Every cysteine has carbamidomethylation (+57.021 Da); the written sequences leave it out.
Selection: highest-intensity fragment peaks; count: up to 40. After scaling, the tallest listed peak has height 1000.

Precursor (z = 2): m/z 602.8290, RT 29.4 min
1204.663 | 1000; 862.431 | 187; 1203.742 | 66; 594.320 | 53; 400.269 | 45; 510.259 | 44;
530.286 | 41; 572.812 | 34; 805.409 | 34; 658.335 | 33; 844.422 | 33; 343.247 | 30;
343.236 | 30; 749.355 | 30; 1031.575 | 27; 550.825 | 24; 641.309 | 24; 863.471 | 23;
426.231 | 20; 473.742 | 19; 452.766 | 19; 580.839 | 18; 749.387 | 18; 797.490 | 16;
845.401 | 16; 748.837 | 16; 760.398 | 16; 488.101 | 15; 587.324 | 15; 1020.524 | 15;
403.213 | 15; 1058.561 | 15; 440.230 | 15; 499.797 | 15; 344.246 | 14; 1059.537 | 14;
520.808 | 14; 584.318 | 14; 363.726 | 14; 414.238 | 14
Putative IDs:
- RPFEQFGPVK	90%
PTMs: none
Molecular formula: C57H85N15O14
Calculated monoisotopic mass: 1203.6400 Da
Mass error: +2.8 ppm
Backbone bonds with an ion: 5 of 9
Residues whose order the peaks leave open: R1-E4, P8-V9
Ion assignments: y3 at 343.24 | b6++ at 403.21 | b4 at 530.29 | prec-NH3++ at 594.32 | b5-NH3 at 641.31 | b5 at 658.34 | b6 at 805.41 | b7-H2O at 844.42 | b7-NH3 at 845.40 | b7 at 862.43 | b9 at 1058.56 | prec at 1204.66

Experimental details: The sample material stems from Arabidopsis thaliana. Sample conditions: material: seedlings; time: 10 days; extract: anti-GFP immunoprecipitation. Protein cleavage by trypsin. Instrument: timsTOF Pro, CID.